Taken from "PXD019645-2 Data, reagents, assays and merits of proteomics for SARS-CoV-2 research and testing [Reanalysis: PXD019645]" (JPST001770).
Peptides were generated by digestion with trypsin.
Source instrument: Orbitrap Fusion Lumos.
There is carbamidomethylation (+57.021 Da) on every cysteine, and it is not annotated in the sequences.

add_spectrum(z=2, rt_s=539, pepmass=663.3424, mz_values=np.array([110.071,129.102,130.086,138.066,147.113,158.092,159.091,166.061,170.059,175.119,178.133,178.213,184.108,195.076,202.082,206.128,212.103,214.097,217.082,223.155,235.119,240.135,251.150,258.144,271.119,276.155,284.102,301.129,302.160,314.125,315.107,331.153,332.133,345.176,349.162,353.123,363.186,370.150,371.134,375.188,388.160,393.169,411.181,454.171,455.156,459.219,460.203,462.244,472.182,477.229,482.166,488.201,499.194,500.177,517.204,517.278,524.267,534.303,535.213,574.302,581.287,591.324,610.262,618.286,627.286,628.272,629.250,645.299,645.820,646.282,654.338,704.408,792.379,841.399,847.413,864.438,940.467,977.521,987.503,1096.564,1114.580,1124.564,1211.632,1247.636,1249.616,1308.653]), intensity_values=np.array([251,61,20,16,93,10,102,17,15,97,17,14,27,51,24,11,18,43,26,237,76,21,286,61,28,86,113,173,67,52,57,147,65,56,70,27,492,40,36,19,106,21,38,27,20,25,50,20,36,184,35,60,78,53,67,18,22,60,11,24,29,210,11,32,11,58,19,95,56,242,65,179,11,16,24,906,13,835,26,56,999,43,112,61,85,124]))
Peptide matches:
- NPHLCLGPYVR: very high
Modifications: only the fixed ones | Theoretical neutral mass: 1324.6710 Da | Intensity explained: 58% | Bonds covered: 8 of 10
Explained peaks: y1 = 175.119, y4 = 534.303, y5 = 591.324, y6 = 704.408, y7 = 864.438, y8 = 977.521, y9 = 1114.580, y10 = 1211.632, b2 = 212.103, b3 = 349.162, b4 = 462.244, b7 = 792.379, y1-NH3 = 158.092, y4-NH3 = 517.278, y5-NH3 = 574.302, y7-NH3 = 847.413, b2-NH3 = 195.076, b3-H2O = 331.153, b3-NH3 = 332.133, a2 = 184.108, parent-H2O(2+) = 654.338, internal HL-CO = 223.155, internal PH = 235.119, internal HL = 251.150, internal HLC = 411.181, internal HLCL = 524.267, imm H = 110.071